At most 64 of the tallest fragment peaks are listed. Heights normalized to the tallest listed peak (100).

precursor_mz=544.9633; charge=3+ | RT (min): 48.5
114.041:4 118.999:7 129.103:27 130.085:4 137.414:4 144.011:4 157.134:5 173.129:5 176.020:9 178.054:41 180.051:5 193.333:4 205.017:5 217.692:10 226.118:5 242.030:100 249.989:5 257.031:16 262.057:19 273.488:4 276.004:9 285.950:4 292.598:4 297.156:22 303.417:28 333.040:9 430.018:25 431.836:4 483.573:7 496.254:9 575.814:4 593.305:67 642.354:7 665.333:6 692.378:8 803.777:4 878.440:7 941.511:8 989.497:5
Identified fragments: 297.156 y5^2+, 496.254 y4, 593.305 y5, 642.354 b6, 692.378 y6, 878.440 y8, 941.511 b9
Ranking:
* IKGQSQIGEVPASYR - 90%
Mods: none
Formula: C71H117N21O23
Error: +3.0 ppm
Explained intensity: 25%
Bonds covered: 5 of 14
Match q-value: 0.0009
Species: Drosophila virilis
Order taken from the database: I1-Q6, G8-E9, A12-R15

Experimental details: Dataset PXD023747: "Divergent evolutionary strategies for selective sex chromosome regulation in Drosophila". Sampled organism(s): Drosophila virilis. The sample: treatment: FLAG-only control pull-down; extract: anti-FLAG affinity purification, on-bead tryptic digest. Proteins were digested with trypsin. Which instrument and fragmentation? Q Exactive HF and HCD.